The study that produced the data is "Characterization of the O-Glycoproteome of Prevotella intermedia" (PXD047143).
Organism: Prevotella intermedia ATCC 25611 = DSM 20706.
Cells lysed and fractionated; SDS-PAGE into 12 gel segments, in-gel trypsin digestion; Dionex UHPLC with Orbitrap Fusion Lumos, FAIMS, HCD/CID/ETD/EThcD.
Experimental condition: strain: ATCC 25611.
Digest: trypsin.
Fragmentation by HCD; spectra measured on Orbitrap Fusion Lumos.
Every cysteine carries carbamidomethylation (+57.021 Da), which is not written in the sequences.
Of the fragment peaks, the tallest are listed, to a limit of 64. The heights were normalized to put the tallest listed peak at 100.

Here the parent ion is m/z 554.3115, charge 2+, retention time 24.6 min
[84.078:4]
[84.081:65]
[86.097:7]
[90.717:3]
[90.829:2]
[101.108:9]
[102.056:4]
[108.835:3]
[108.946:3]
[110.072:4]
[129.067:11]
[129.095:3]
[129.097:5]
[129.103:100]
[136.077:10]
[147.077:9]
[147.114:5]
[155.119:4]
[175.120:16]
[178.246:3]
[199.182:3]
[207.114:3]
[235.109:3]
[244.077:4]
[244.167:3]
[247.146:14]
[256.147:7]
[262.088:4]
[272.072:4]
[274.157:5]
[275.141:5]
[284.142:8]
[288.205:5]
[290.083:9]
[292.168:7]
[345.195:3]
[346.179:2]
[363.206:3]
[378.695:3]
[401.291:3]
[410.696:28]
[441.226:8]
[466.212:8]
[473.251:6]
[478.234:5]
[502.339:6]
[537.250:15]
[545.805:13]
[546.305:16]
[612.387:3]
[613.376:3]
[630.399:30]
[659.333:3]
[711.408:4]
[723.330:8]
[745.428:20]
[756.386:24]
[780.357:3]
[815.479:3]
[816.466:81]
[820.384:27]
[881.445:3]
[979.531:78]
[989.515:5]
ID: KYAN(deam)QTLLR, confident, 99%
Mods: deamidation on N4; Chemical formula: C49H82N14O15; Calculated monoisotopic mass: 1106.6084 Da; Mass error: +0.0 ppm; Explained intensity: 52%; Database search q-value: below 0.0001; Protein match: Fructose-1,6-bisphosphate aldolase, class II (fba, A0A2A6ECV4); Position in protein: 62-70; Species: Prevotella intermedia
Peak labels: 84.081 [immonium K-NH3] | 86.097 [immonium L/I] | 101.108 [a1] | 136.077 [immonium Y] | 175.120 [y1] | 207.114 [int(YA-CO)] | 235.109 [int(YA)] | 274.157 [b2-H2O] | 275.141 [b2-NH3] | 288.205 [y2] | 292.168 [b2] | 345.195 [b3-H2O] | 346.179 [b3-NH3] | 363.206 [b3] | 401.291 [y3] | 478.234 [b4] | 502.339 [y4] | 545.805 [precursor-NH3²⁺] | 546.305 [precursor-NH3²⁺+i] | 612.387 [y5-H2O] | 613.376 [y5-NH3] | 630.399 [y5] | 745.428 [y6] | 816.466 [y7] | 979.531 [y8]